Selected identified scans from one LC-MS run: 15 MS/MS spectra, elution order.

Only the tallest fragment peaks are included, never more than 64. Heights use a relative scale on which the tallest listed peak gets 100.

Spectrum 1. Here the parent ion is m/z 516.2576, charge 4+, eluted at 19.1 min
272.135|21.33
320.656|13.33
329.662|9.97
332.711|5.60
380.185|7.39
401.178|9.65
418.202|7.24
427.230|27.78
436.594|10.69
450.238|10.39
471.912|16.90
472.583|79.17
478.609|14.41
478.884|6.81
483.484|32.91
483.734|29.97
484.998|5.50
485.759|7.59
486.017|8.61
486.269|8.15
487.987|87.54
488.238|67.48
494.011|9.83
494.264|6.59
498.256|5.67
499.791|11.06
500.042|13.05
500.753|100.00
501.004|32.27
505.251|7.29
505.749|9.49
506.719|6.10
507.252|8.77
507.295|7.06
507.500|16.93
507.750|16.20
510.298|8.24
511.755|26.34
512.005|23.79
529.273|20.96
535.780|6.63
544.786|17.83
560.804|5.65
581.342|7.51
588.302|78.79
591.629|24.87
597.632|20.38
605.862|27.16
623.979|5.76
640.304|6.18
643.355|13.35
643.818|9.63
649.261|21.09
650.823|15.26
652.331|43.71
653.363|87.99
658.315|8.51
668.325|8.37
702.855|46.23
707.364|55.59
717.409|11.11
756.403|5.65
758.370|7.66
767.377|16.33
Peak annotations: 544.786 -> y(9)^2, 588.302 -> y(10)^2, 652.331 -> y(11)^2, 702.855 -> y(12)^2, 767.377 -> y(13)^2, 597.632 -> y(15)^3, 272.135 -> b(2), 401.178 -> b(3), 529.273 -> b(4), 658.315 -> b(5), 329.662 -> b(5)^2, 380.185 -> b(6)^2, 500.753 -> y(8)-NH3^2, 535.780 -> y(9)-H2O^2, 643.818 -> y(11)-NH3^2, 758.370 -> y(13)-H2O^2, 640.304 -> b(5)-H2O, 320.656 -> b(5)-H2O^2, 511.755 -> precursor-H2O^4, 512.005 -> precursor-NH3^4, 488.238 -> int. EKET
Candidate: RDEKETQSARC(+57.02)GENLRL (0.90)
Elemental formula: C81H140N30O31S | Bond coverage: 7 of 16 | Residues the ladder does not order: R1-D2, A9-L17

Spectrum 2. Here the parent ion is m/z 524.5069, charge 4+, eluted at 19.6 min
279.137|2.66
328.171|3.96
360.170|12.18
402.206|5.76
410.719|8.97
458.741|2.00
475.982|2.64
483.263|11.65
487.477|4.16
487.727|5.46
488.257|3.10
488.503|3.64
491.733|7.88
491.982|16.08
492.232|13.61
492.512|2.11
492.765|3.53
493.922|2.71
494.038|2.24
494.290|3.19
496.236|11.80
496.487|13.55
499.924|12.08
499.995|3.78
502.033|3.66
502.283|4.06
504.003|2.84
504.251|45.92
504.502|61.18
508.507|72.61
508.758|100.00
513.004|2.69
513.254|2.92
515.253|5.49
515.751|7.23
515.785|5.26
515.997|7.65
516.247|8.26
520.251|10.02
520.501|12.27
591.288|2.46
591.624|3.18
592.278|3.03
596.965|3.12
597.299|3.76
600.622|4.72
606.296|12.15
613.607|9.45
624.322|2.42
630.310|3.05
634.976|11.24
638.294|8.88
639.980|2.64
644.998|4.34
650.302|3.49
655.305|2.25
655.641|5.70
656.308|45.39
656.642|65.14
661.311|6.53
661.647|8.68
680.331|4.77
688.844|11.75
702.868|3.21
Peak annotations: 279.137 -> y(2), 360.170 -> y(5)^2, 638.294 -> y(10)^2, 613.607 -> y(14)^3, 656.308 -> y(15)^3, 410.719 -> b(6)^2, 624.322 -> b(10)^2, 688.844 -> b(11)^2, 606.296 -> b(14)^3, 655.305 -> b(15)^3, 328.171 -> y(5)-CH4SO^2, 402.206 -> b(6)-NH3^2, 680.331 -> b(11)-NH3^2, 508.507 -> precursor-CH4SO^4, 520.251 -> precursor-NH3^4, 508.758 -> precursor-CH4SO^4 13C, 520.501 -> precursor-NH3^4 13C, 656.642 -> y(15)^3 13C
Candidate: KKERYDEIANEM(+15.99)RHM(+15.99)L (0.90)
Elemental formula: C87H143N27O29S2 | Bond coverage: 7 of 15 | Residues the ladder does not order: E3-D6, E7-N10, M12-H14

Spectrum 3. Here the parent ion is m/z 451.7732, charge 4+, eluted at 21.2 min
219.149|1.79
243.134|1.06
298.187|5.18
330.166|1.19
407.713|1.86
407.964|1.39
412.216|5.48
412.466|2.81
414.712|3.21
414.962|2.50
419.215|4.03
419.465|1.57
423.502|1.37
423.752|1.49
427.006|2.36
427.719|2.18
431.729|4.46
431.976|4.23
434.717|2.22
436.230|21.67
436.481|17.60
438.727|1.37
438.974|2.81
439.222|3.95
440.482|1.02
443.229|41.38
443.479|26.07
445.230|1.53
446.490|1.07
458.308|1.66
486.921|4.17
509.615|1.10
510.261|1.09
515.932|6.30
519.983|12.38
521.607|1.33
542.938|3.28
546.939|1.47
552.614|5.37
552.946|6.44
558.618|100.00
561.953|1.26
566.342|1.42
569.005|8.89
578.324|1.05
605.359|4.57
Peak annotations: 458.308 -> y(4), 298.187 -> y(5)^2, 566.342 -> y(10)^2, 519.983 -> y(14)^3, 569.005 -> y(15)^3, 427.006 -> y(15)^4, 605.359 -> b(11)^2, 219.149 -> a(2)
Candidate: VFKQGLAKSIHHARVL (0.90)
Elemental formula: C83H138N26O19 | Bond coverage: 5 of 15 | Residues the ladder does not order: K3-L6, A7-H11, A13-L16

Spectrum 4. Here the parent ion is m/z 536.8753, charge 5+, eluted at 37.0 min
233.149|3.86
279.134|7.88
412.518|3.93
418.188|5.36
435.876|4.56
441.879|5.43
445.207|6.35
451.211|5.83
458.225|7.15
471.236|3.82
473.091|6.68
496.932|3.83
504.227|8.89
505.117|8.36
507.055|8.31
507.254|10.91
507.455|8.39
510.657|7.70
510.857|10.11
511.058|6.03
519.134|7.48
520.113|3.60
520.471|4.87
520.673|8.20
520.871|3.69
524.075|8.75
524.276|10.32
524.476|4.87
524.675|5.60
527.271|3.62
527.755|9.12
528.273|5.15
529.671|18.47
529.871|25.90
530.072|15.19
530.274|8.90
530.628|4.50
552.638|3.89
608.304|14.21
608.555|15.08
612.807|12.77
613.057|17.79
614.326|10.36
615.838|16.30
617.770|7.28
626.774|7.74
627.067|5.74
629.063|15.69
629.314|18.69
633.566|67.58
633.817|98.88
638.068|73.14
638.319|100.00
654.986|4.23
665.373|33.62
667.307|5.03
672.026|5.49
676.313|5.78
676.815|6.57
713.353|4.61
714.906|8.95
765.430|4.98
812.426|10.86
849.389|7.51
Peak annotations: 233.149 -> y(2), 615.838 -> y(11)^2, 665.373 -> y(12)^2, 714.906 -> y(13)^2, 765.430 -> y(14)^2, 504.227 -> b(9)^2, 626.774 -> b(12)^2, 418.188 -> b(12)^3, 676.313 -> b(13)^2, 451.211 -> b(13)^3, 458.225 -> y(8)-NH3^2, 617.770 -> b(12)-H2O^2, 667.307 -> b(13)-H2O^2, 524.075 -> precursor-CH4SO^5, 524.276 -> precursor-CH4SO^5 13C, 524.476 -> precursor-CH4SO^5 13C2, 524.675 -> precursor-CH4SO^5 13C3, 676.815 -> b(13)^2 13C
Candidate: RM(+15.99)SGGDHLHSGTVVGKLEGEREVTL (0.90)
Elemental formula: C111H186N36O39S | Bond coverage: 6 of 24 | Residues the ladder does not order: R1-H9, S10-G11, G15-V23, T24-L25

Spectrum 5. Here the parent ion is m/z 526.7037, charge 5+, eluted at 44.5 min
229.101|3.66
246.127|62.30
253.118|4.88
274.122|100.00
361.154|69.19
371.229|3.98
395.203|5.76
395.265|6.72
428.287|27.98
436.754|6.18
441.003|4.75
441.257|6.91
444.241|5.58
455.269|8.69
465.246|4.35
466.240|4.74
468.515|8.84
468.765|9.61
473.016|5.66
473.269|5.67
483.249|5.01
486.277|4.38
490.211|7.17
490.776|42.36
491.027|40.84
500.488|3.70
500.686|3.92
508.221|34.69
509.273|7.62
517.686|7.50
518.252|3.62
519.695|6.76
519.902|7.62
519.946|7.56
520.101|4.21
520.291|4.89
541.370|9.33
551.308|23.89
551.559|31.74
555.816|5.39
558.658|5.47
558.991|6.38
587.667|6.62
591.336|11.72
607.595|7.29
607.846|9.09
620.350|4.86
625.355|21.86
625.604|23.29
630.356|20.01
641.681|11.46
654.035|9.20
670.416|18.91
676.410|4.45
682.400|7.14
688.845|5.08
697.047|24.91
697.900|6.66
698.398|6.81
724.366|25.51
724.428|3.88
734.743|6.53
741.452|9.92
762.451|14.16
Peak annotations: 428.287 -> y(4), 541.370 -> y(5), 670.416 -> y(6), 741.452 -> y(7), 371.229 -> y(7)^2, 682.400 -> b(13)^2, 455.269 -> b(13)^3, 558.658 -> b(17)^3, 587.667 -> b(18)^3, 630.356 -> b(19)^3, 654.035 -> b(20)^3, 697.047 -> b(21)^3, 734.743 -> b(22)^3, 724.428 -> y(7)-NH3, 558.991 -> b(17)^3 13C
Candidate: AVPRRRSGLAEAVPVGGSQAELPKAL (0.90)
Elemental formula: C114H197N37O34 | Bond coverage: 7 of 25 | Residues the ladder does not order: A1-V13, P14-G17, P23-L26

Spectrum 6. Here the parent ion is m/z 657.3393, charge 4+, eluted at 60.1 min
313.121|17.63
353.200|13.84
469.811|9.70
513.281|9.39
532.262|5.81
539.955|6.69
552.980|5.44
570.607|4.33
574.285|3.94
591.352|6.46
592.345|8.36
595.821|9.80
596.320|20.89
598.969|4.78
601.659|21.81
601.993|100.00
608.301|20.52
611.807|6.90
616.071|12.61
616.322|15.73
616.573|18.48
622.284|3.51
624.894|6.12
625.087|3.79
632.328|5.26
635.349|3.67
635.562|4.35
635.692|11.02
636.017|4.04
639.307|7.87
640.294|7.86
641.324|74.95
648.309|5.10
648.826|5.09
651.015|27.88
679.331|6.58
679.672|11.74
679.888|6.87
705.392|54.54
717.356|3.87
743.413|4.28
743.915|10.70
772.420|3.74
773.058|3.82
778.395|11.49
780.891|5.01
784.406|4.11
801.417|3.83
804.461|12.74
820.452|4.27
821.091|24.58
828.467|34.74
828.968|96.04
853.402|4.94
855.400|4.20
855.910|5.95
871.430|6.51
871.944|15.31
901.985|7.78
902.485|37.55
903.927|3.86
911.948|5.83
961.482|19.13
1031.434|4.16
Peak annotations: 591.352 -> y(5), 705.392 -> y(6), 353.200 -> y(6)^2, 804.461 -> y(7), 532.262 -> b(13)^3, 855.400 -> b(14)^2, 570.607 -> b(14)^3, 911.948 -> b(15)^2, 608.301 -> b(15)^3, 961.482 -> b(16)^2, 641.324 -> b(16)^3, 679.331 -> b(17)^3, 778.395 -> b(20)^3, 821.091 -> b(21)^3, 679.672 -> b(17)^3 13C
Candidate: ITKKKVEEDDNFM(+15.99)DLVNPVTKF (0.90)
Elemental formula: C117H188N28O38S | Bond coverage: 7 of 21 | Residues the ladder does not order: I1-M13, P18-T20

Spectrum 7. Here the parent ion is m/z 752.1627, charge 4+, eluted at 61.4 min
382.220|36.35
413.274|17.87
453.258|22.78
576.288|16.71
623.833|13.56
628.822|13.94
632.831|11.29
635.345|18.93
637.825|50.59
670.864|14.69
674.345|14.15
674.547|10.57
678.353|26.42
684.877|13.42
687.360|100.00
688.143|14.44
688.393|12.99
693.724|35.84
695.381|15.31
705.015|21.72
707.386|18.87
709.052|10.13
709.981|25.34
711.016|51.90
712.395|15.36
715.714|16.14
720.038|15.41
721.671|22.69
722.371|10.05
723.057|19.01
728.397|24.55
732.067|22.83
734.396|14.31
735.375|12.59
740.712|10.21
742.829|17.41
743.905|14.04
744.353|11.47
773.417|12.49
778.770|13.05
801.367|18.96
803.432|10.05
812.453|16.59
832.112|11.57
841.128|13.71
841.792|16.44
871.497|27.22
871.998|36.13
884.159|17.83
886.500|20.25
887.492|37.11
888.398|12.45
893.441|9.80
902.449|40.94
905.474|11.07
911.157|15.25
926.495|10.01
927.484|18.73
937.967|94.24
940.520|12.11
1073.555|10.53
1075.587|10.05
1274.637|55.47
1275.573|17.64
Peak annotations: 674.345 -> y(6), 773.417 -> y(7), 886.500 -> y(8), 871.497 -> y(16)^2, 693.724 -> y(19)^3, 732.067 -> y(20)^3, 803.432 -> y(22)^3, 841.128 -> y(23)^3, 812.453 -> b(8), 927.484 -> b(9), 576.288 -> b(11)^2, 632.831 -> b(12)^2, 707.386 -> b(20)^3, 926.495 -> b(26)^3, 871.998 -> y(16)^2 13C
Candidate: AADVKIVDDSHISVDGKQIKIVSSRDPL (0.90)
Elemental formula: C130H221N37O44 | Bond coverage: 10 of 27 | Residues the ladder does not order: A1-K5, V7-D8, S10-H11, S13-K20, S23-D26, P27-L28

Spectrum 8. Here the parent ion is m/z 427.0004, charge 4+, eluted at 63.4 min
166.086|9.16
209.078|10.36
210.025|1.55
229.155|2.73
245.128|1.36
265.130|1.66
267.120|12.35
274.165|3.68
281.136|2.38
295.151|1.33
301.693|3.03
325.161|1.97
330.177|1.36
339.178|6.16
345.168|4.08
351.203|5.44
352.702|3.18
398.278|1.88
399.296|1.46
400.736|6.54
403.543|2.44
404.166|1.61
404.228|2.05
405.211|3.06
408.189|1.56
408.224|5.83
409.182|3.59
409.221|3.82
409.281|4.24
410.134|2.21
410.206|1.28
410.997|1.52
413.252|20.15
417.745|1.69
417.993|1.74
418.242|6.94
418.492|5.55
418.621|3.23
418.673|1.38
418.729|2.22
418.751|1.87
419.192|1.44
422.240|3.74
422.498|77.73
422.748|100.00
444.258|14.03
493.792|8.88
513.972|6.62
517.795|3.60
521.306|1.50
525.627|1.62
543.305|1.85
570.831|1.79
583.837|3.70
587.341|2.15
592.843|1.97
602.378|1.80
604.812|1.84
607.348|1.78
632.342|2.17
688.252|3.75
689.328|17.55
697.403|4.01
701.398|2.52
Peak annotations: 166.086 -> y(1), 422.240 -> y(3), 521.306 -> y(4), 602.378 -> b(5), 301.693 -> b(5)^2, 444.258 -> b(8)^2, 493.792 -> b(9)^2, 592.843 -> b(11)^2, 513.972 -> b(14)^3, 404.228 -> y(3)-H2O, 405.211 -> y(3)-NH3, 701.398 -> y(6)-H2O, 351.203 -> y(6)-H2O^2, 400.736 -> y(7)-H2O^2, 543.305 -> y(10)-H2O^2, 607.348 -> y(11)-H2O^2, 583.837 -> b(11)-H2O^2, 697.403 -> b(13)-H2O^2, 422.498 -> precursor-H2O^4, 422.748 -> precursor-NH3^4
Candidate: GLRFKGLDVPTVQKF (0.90)
Elemental formula: C80H129N21O20 | Bond coverage: 6 of 14 | Residues the ladder does not order: G1-K5, G6-D8, P10-T11, Q13-K14

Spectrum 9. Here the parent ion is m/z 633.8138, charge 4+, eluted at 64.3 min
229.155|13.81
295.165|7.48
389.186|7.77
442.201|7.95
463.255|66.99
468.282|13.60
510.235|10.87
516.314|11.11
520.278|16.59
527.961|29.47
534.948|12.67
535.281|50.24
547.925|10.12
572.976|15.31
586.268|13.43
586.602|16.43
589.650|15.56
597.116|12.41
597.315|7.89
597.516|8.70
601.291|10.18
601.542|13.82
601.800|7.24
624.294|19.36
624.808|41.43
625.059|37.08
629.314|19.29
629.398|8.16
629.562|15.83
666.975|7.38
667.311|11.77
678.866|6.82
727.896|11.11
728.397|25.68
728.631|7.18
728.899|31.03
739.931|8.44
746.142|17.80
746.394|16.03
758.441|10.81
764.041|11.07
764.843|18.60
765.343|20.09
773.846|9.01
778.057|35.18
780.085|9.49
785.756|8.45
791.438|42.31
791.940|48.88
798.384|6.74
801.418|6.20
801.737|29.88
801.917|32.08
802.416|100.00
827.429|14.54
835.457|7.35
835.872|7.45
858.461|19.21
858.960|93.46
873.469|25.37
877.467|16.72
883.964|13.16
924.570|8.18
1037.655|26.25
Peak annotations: 516.314 -> y(4), 629.398 -> y(5), 758.441 -> y(6), 873.469 -> y(7), 798.384 -> y(13)^2, 764.041 -> y(19)^3, 801.737 -> y(20)^3, 773.846 -> b(13)^2, 764.843 -> b(13)-H2O^2, 765.343 -> b(13)-NH3^2, 629.314 -> precursor-H2O^4, 629.562 -> precursor-NH3^4
Candidate: ELSKLNDHDNQDHIDELVERL (0.90)
Elemental formula: C106H170N32O40 | Bond coverage: 8 of 20 | Residues the ladder does not order: S3-H8, D9-H13, V18-L21

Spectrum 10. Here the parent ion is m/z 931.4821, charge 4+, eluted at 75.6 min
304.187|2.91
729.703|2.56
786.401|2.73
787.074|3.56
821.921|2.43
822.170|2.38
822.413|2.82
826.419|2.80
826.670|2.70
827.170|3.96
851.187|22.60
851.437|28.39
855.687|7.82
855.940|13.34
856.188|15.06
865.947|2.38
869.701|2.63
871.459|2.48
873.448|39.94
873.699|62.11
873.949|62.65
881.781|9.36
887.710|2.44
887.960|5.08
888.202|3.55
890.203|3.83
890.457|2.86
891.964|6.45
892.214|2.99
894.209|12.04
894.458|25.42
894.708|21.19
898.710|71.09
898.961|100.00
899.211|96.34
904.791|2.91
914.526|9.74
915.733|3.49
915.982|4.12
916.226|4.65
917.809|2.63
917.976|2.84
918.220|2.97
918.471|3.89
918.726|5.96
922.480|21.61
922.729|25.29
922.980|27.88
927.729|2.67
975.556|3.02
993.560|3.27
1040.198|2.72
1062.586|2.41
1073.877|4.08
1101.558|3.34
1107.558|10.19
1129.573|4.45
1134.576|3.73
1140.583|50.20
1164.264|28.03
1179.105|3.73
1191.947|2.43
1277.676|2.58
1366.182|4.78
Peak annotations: 304.187 -> y(3), 993.560 -> y(9), 729.703 -> b(23)^3, 1129.573 -> b(24)^2, 1179.105 -> b(25)^2, 786.401 -> b(25)^3, 881.781 -> b(28)^3, 1040.198 -> b(32)^3, 1073.877 -> b(33)^3, 1107.558 -> b(34)^3, 1140.583 -> b(35)^3, 1164.264 -> b(36)^3, 975.556 -> y(9)-H2O, 1062.586 -> y(10)-H2O, 1277.676 -> y(12)-H2O
Candidate: ATGDRIDVGFGNSANLRGAATAAAVANTSPKYTTVATL (0.90)
Elemental formula: C159H260N48O55 | Bond coverage: 10 of 37 | Residues the ladder does not order: A1-A23, A26-T28, P30-Y32, T37-L38

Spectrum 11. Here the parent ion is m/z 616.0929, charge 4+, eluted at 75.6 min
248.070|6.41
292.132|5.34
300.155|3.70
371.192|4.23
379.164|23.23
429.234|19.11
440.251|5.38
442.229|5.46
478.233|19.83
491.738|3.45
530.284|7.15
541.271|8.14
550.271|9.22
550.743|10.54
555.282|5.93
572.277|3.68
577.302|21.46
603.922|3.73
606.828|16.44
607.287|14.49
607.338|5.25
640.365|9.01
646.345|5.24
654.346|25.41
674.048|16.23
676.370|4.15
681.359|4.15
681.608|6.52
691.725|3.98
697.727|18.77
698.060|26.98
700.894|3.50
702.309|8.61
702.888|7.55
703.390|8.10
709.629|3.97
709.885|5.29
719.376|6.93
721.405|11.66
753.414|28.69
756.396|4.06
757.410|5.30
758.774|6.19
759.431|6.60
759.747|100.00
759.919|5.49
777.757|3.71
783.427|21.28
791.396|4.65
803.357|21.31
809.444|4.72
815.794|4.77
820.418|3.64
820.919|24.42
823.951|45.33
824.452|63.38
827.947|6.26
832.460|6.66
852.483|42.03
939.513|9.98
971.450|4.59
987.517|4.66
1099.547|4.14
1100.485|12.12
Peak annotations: 640.365 -> y(18)^3, 674.048 -> y(19)^3, 697.727 -> y(20)^3, 721.405 -> y(21)^3, 759.747 -> y(22)^3, 783.427 -> y(23)^3, 300.155 -> b(3), 371.192 -> b(4), 442.229 -> b(5), 698.060 -> y(20)^3 13C
Candidate: IADAATGTLVEIMPKSGGKLRSVF (0.90)
Elemental formula: C109H185N29O33S | Bond coverage: 6 of 23 | Residues the ladder does not order: G7-F24

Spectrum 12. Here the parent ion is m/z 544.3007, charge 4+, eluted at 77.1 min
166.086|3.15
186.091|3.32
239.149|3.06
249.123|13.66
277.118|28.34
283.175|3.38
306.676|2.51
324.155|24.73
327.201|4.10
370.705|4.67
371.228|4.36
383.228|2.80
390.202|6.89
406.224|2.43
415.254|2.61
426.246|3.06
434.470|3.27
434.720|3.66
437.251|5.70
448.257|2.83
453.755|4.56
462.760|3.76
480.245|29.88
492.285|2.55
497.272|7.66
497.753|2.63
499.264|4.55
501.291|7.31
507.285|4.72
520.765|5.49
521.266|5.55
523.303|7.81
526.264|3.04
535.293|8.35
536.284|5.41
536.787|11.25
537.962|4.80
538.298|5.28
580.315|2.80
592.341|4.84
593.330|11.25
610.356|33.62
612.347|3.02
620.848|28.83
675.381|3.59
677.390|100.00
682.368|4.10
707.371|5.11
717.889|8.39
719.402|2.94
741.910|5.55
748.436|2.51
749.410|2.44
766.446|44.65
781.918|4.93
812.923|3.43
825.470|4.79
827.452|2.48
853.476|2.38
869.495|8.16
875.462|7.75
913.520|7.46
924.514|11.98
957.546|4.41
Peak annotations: 437.251 -> y(3), 682.368 -> y(11)^2, 717.889 -> y(12)^2, 781.918 -> y(13)^2, 499.264 -> b(4), 612.347 -> b(5), 306.676 -> b(5)^2, 370.705 -> b(6)^2, 406.224 -> b(7)^2, 812.923 -> b(14)^2, 239.149 -> b(2)-NH3
Candidate: RVNELQAADRTLEQIVRY (0.90)
Elemental formula: C93H156N30O30 | Bond coverage: 6 of 17 | Residues the ladder does not order: R1-E4, A8-Q14, V16-Y18

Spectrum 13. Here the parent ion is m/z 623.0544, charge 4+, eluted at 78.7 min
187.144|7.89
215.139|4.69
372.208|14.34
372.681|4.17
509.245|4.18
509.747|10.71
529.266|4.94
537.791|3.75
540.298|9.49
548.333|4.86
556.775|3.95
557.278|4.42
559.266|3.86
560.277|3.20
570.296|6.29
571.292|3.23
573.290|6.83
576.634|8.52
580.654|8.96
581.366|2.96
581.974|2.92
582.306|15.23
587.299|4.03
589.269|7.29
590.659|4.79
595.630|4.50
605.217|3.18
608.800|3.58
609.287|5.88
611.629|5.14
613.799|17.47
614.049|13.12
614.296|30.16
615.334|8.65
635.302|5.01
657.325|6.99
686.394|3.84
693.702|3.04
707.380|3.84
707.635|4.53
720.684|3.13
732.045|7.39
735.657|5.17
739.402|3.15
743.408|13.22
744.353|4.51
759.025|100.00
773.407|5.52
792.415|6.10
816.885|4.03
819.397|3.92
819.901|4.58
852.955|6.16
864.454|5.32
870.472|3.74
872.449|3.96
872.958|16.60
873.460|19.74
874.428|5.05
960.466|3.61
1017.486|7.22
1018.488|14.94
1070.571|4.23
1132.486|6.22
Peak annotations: 570.296 -> y(4), 657.325 -> y(5), 744.353 -> y(6), 372.681 -> y(6)^2, 608.800 -> y(10)^2, 595.630 -> y(15)^3, 720.684 -> y(18)^3, 759.025 -> y(19)^3, 215.139 -> b(2), 816.885 -> b(14)^2, 611.629 -> b(16)^3, 960.466 -> b(17)^2, 187.144 -> a(2)
Candidate: TIDC(+57.02)SKPVEDKIMDISSFEKF (0.90)
Elemental formula: C109H173N25O37S2 | Bond coverage: 8 of 20 | Residues the ladder does not order: T1-I2, C4-K6, P7-K11, I12-D14, F18-F21

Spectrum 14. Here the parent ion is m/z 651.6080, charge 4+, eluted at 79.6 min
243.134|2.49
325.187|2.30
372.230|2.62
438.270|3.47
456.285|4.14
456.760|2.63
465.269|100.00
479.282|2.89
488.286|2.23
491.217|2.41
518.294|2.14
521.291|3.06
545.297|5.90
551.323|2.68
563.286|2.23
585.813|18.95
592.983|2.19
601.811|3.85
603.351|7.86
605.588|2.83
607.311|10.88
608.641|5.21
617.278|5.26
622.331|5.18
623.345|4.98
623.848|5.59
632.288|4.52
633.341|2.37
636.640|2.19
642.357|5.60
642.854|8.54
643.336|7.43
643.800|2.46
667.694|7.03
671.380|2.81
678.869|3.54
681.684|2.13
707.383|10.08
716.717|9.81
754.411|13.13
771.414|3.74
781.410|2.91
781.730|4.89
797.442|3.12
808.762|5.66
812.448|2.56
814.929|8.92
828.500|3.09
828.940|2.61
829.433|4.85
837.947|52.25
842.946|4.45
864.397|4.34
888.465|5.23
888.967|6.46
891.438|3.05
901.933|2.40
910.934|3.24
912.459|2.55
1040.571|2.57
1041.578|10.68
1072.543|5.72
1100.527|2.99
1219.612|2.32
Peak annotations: 465.269 -> y(7)^2, 622.331 -> y(10)^2, 678.869 -> y(11)^2, 707.383 -> y(12)^2, 771.414 -> y(13)^2, 814.929 -> y(14)^2, 888.465 -> y(15)^2, 667.694 -> y(17)^3, 716.717 -> y(18)^3, 754.411 -> y(19)^3, 623.345 -> y(21)^4, 456.285 -> b(4), 603.351 -> b(5), 828.500 -> b(7), 488.286 -> b(8)^2, 837.947 -> b(15)^2, 456.760 -> y(7)-NH3^2, 325.187 -> b(3)-H2O, 438.270 -> b(4)-H2O, 479.282 -> b(8)-H2O^2, 828.940 -> b(15)-H2O^2, 829.433 -> b(15)-NH3^2, 888.967 -> y(15)^2 13C
Candidate: (+42.01)-ATKLFPKFSQGLAQDPTTRRIW (0.90)
Elemental formula: C120H187N33O32 | Bond coverage: 11 of 21 | Residues the ladder does not order: T2-K3, P6-K7, A13-D15, P16-W22

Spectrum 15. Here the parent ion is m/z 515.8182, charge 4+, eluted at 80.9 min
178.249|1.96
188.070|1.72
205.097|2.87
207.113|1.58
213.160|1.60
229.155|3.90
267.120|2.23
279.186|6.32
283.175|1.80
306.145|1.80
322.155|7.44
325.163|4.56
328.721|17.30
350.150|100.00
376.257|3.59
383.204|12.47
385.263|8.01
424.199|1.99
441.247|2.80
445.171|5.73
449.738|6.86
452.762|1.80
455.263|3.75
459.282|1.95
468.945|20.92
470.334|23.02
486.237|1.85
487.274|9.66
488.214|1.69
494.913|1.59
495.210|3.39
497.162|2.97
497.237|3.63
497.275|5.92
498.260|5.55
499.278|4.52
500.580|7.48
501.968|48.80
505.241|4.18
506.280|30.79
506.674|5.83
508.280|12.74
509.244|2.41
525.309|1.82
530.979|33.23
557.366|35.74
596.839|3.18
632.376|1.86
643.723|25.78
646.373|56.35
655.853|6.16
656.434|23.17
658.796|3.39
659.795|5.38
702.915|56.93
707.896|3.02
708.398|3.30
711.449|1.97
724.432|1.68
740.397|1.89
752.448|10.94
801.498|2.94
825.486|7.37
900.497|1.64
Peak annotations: 470.334 -> y(4), 557.366 -> y(5), 279.186 -> y(5)^2, 656.434 -> y(6), 328.721 -> y(6)^2, 385.263 -> y(7)^2, 596.839 -> b(12)^2, 646.373 -> b(13)^2, 702.915 -> b(14)^2, 468.945 -> b(14)^3, 752.448 -> b(15)^2, 501.968 -> b(15)^3, 530.979 -> b(16)^3, 643.723 -> b(19)^3, 376.257 -> y(7)-H2O^2, 213.160 -> int. VI
Candidate: TAGKSIIHVIDGVIVSPKLL (0.90)
Elemental formula: C95H166N24O26 | Bond coverage: 6 of 19 | Residues the ladder does not order: T1-G12, P17-L19

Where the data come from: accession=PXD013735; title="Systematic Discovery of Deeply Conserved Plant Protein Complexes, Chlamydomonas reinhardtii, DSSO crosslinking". This sample is of Chlamydomonas reinhardtii origin. Co-fractionation and crosslinking mass spectrometry to discover conserved protein complexes in Chlamydomonas reinhardtii. A native cell extract was separated by size exclusion chromatography. Each fraction was crosslinked with DSSO and digested with trypsin or chymotrypsin, and each digest was run twice. Conditions of this sample: run type: fraction series; strain: UTEX 90; material: whole-cell native extract; treatment: DSSO crosslinking (0.5 mM, 1 hour); extract: size exclusion chromatography fraction of native extract; fraction: SEC fraction 14. Proteins were subjected to digestion with chymotrypsin. Instrument: Orbitrap Fusion Lumos, CID.